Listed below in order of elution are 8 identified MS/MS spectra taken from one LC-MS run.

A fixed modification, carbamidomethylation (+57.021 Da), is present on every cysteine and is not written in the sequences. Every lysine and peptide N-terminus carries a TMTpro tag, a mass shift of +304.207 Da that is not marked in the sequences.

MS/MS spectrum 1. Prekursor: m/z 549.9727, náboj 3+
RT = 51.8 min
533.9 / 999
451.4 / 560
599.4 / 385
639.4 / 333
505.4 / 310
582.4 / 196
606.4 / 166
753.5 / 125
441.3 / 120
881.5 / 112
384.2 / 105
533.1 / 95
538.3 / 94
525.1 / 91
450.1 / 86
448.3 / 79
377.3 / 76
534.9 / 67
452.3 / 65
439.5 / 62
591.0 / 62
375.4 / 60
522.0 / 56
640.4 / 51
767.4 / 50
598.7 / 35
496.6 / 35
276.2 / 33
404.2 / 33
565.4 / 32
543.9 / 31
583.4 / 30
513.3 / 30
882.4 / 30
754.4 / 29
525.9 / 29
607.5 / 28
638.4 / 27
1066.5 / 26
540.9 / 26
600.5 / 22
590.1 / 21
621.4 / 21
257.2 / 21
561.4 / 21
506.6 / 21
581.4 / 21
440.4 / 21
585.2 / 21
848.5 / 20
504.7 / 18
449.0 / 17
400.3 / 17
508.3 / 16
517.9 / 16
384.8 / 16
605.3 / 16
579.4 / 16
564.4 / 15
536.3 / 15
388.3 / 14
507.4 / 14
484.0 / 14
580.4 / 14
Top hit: N[Deamidated]SVFQQGMK
Est. probability: 98%
Close rivals: none close
Elemental formula: C60[13C]14H120N14[15N]4O21S
Bonds covered: 6 of 8
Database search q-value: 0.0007
Observed mass: 1646.896 Da
Annotation:
377.3	b(4)^2
384.2	y(4)^2
441.3	b(5)^2
448.3	y(5)^2
451.4	y(1)
452.3	y(1) isotope
505.4	b(6)^2
522.0	y(6)^2
525.1	b(7)-H2O^2 or b(7)-NH3^2
533.9	b(7)^2
565.4	y(2)-NH3
582.4	y(2)
583.4	y(2) isotope
599.4	b(8)^2
606.4	b(3)
607.5	b(3) isotope
621.4	y(3)-H2O
639.4	y(3)
640.4	y(3) isotope
753.5	b(4)
754.4	b(4) isotope
767.4	y(4)
881.5	b(5)
882.4	b(5) isotope
1066.5	b(7)

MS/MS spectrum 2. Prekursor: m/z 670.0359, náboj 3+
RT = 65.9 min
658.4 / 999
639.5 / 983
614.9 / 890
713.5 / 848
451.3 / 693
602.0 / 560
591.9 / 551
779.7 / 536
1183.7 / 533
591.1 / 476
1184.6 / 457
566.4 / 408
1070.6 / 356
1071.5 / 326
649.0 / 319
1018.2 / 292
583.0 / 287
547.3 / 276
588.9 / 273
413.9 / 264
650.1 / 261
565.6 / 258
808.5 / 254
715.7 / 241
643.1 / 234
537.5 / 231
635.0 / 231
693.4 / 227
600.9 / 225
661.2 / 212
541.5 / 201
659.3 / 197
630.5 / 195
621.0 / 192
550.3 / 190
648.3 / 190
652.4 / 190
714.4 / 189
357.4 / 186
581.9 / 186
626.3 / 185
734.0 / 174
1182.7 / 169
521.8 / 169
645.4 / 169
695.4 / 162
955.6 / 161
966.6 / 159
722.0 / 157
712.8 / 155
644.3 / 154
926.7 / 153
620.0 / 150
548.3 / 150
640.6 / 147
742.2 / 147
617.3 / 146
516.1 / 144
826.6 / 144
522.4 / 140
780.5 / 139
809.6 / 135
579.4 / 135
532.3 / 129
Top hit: YNILGTN[Deamidated]TIM[Oxidation]DK
Est. probability: 95%
Close rivals: none close
Elemental formula: C76[13C]14H148N16[15N]4O28S
Bonds covered: 8 of 11
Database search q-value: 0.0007
Observed mass: 2007.086 Da
Annotation:
357.4	y(3)^2
413.9	y(4)^2
451.3	y(1)
521.8	y(6)^2
541.5	b(7)^2
566.4	y(2)
583.0	b(8)-H2O^2
591.9	b(8)^2
600.9	y(8)^2
639.5	b(9)-H2O^2
648.3	b(9)^2 or y(9)-H2O^2
695.4	b(3)
713.5	y(3)
714.4	y(3) isotope
722.0	b(10)^2
779.7	b(11)^2
808.5	b(4)
809.6	b(4) isotope
826.6	y(4)
966.6	b(6)
1182.7	b(8)

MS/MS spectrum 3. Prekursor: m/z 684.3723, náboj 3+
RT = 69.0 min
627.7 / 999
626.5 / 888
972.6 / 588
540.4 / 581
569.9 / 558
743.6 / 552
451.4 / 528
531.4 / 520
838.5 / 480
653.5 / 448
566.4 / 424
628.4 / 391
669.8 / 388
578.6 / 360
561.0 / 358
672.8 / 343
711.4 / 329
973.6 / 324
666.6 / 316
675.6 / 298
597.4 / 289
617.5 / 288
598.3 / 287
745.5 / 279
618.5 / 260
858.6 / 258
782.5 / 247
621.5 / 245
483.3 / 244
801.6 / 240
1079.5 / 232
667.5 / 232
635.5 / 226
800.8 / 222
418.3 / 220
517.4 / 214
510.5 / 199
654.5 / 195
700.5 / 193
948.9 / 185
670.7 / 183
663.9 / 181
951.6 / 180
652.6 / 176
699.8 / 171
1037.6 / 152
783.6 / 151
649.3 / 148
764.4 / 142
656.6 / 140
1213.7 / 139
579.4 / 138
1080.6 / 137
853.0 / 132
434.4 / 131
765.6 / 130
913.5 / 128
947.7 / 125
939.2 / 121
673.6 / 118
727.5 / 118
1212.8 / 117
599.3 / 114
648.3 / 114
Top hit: IVPMLNPDGVIN[Deamidated]GNHR
Est. probability: 98%
Close rivals: none close
Elemental formula: C83[13C]7H148N24[15N]2O26S
Bonds covered: 10 of 15
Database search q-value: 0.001
Observed mass: 2050.095 Da
Annotation:
418.3	b(1)
434.4	y(8)^2
483.3	y(4)
517.4	b(2)
540.4	y(10)^2
597.4	y(11)^2
621.5	b(9)^2
711.4	y(6)
727.5	b(11)^2 or b(4)-H2O
745.5	b(4)
858.6	b(5)
939.2	b(15)^2
972.6	b(6)
973.6	b(6) isotope
1079.5	y(10)
1080.6	y(10) isotope

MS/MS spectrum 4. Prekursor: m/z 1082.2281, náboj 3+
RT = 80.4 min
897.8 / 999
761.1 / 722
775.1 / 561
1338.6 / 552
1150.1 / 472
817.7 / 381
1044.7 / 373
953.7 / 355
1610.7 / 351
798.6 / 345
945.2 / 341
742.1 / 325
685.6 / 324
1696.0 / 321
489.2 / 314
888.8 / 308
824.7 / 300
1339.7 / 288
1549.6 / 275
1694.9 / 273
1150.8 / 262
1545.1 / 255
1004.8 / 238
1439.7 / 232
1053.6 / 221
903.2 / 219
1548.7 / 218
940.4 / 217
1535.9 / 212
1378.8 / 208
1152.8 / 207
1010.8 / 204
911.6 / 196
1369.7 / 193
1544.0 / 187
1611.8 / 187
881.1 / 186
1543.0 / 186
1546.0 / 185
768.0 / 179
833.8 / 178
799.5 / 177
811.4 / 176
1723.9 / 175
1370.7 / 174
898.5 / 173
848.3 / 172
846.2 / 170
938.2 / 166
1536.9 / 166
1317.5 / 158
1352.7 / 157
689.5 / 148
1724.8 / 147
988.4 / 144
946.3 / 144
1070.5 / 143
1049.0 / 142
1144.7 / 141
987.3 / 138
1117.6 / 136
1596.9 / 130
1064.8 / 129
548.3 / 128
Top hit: AIPLVLVSGNHDIGNTPTAETVEEFCR with an M+1 precursor
Est. probability: 90%
Close rivals: none close
Elemental formula: C135[13C]7H228N36[15N]2O46S
Bonds covered: 12 of 26
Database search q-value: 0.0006
Observed mass: 3243.662 Da (M+1 peak)
Annotation:
489.2	b(2)
761.1	b(12)^2
798.6	b(5)
799.5	b(5) isotope
817.7	b(13)^2
846.2	b(14)^2
903.2	b(15)^2
911.6	b(6)
940.4	y(7)
953.7	b(16)^2
988.4	y(17)^2
1010.8	b(7)
1117.6	y(20)^2
1152.8	b(20)^2
1317.5	b(23)^2
1338.6	y(11)
1339.7	y(11) isotope
1439.7	y(12)
1610.7	y(14)
1611.8	y(14) isotope
1723.9	y(15)
1724.8	y(15) isotope

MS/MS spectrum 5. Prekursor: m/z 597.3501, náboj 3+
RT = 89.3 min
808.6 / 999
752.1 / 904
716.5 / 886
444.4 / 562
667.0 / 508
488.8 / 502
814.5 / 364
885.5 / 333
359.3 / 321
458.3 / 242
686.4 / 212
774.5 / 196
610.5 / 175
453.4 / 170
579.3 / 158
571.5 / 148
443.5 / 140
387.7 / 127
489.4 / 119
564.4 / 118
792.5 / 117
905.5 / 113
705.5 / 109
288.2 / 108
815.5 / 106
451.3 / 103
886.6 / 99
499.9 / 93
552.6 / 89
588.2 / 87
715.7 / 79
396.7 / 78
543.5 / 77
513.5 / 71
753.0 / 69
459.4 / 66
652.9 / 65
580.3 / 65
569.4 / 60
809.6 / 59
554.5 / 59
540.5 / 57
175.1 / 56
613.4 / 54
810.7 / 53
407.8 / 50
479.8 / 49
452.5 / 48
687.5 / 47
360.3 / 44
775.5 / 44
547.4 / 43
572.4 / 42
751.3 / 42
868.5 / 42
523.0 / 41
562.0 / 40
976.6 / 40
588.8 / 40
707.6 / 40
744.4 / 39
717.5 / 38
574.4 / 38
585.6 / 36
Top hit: SEALSIAQDIVALR
Est. probability: 99%
Close rivals: none close
Elemental formula: C72[13C]7H137N19[15N]2O25
Bonds covered: 10 of 13
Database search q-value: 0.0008
Observed mass: 1789.028 Da
Peptide ends: one end was not made by the enzyme
Annotation:
175.1	y(1)
288.2	y(2)
359.3	y(3)
360.3	y(3) isotope
407.8	y(7)^2
443.5	y(8)^2
453.4	b(6)^2
458.3	y(4)
459.4	y(4) isotope
479.8	b(7)-H2O^2
488.8	b(7)^2
499.9	y(9)^2
543.5	y(10)^2
564.4	a(3)
571.5	y(5)
572.4	y(5) isotope
574.4	b(3)-H2O
610.5	b(9)^2
667.0	b(10)^2
686.4	y(6)
705.5	b(4)
716.5	b(11)^2
752.1	b(12)^2
774.5	b(5)-H2O
775.5	b(5)-H2O isotope
792.5	b(5)
808.6	b(13)^2
814.5	y(7)
815.5	y(7) isotope
868.5	y(8)-NH3
885.5	y(8)
886.6	y(8) isotope
905.5	b(6)
976.6	b(7)

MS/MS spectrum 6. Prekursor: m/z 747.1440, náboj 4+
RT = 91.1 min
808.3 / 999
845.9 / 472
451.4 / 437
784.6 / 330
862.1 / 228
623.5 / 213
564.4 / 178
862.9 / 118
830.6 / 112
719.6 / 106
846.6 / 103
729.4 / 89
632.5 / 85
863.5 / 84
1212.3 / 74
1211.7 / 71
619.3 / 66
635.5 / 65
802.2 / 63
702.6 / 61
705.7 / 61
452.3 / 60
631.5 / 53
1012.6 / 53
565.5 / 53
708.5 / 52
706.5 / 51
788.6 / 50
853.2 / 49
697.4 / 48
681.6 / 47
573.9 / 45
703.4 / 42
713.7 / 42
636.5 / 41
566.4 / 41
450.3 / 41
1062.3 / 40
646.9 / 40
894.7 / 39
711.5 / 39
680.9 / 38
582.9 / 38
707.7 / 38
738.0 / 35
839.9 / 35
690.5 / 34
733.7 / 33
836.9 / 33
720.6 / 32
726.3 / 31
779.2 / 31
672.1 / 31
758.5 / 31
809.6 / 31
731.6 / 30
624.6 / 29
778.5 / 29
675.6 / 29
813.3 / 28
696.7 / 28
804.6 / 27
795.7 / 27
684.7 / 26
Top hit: VN[Deamidated]AEGSVDSVFSQVCTHLDALK
Est. probability: 90%
Close rivals: none close
Elemental formula: C117[13C]14H211N29[15N]4O43S
Bonds covered: 8 of 21
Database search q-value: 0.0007
Observed mass: 2984.547 Da
Annotation:
451.4	y(1)
452.3	y(1) isotope
564.4	y(2)
565.5	y(2) isotope
632.5	b(10)^2
635.5	y(3)
719.6	b(4)
720.6	b(4) isotope
788.6	y(11)^2
846.6	y(5)-NH3
862.1	y(12)^2
863.5	y(5)
1012.6	y(15)^2
1211.7	b(20)^2

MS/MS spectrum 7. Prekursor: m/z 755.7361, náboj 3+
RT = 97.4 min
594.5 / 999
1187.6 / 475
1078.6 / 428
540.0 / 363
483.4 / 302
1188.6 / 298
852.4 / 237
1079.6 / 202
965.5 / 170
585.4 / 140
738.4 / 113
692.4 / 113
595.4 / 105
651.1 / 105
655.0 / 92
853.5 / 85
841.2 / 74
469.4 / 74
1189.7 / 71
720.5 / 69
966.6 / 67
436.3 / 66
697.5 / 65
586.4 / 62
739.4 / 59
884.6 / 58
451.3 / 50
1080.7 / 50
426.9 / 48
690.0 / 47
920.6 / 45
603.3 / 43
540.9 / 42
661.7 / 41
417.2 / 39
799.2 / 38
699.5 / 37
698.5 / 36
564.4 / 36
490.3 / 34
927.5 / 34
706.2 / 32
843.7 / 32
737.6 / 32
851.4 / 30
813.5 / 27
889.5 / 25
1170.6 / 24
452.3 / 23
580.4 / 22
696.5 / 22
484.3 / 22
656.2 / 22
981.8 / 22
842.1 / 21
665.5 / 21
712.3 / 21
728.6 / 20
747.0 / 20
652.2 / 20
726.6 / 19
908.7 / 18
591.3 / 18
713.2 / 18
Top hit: MPGFDIIPYNDLPALER
Est. probability: 99%
Close rivals: none close
Elemental formula: C98[13C]7H162N22[15N]2O29S
Bonds covered: 9 of 16
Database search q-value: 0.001
Observed mass: 2264.186 Da
Peptide ends: one end was not made by the enzyme
Annotation:
417.2	y(3)
436.3	b(1)
483.4	b(6)^2
540.0	b(7)^2
585.4	y(5)
586.4	y(5) isotope
594.5	y(10)^2
651.1	y(11)^2
813.5	y(7)
852.4	b(5)
853.5	b(5) isotope
889.5	b(13)^2
927.5	y(8)
965.5	b(6)
966.6	b(6) isotope
1078.6	b(7)
1079.6	b(7) isotope
1187.6	y(10)
1188.6	y(10) isotope

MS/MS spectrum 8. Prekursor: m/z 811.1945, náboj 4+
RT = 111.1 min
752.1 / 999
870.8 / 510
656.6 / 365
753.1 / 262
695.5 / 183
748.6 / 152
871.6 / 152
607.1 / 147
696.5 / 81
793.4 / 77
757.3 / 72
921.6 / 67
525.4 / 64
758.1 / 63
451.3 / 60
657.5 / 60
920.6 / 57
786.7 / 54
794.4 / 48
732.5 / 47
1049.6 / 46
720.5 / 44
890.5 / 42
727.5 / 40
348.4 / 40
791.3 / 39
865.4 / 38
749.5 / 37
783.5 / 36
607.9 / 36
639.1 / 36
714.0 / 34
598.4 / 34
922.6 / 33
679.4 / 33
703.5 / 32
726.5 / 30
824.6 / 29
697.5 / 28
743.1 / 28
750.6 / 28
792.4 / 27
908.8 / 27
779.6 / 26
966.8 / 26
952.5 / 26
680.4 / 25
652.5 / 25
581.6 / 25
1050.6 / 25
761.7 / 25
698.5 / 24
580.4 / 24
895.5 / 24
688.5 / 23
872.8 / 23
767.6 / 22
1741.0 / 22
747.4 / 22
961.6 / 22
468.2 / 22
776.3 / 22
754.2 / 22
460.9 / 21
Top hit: SSASLAVEYVDSLLPENPLQEPFK
Est. probability: 99%
Close rivals: none close
Elemental formula: C135[13C]14H235N29[15N]4O46
Bonds covered: 11 of 23
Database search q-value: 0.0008
Observed mass: 3240.749 Da
Peptide ends: one end was not made by the enzyme
Annotation:
348.4	y(3)^2
580.4	y(2)-H2O
598.4	y(2)
607.1	b(9)^2
656.6	b(10)^2
695.5	y(3)
696.5	y(3) isotope
703.5	y(9)^2
732.5	b(5)-H2O
748.6	b(12)-H2O^2
752.1	y(10)^2
824.6	y(4)
870.8	b(14)^2
908.8	y(13)^2
920.6	b(7)
952.5	y(5)
1049.6	b(8)
1050.6	b(8) isotope

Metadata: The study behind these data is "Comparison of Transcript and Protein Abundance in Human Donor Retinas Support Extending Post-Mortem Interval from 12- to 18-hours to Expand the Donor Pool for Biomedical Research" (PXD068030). The biological source of the sample is Homo sapiens. The peptides come from proteins digested with trypsin. Fragmentation was carried out by CID, with Orbitrap Eclipse as the instrument. Fragment tolerance: 0.5 m/z.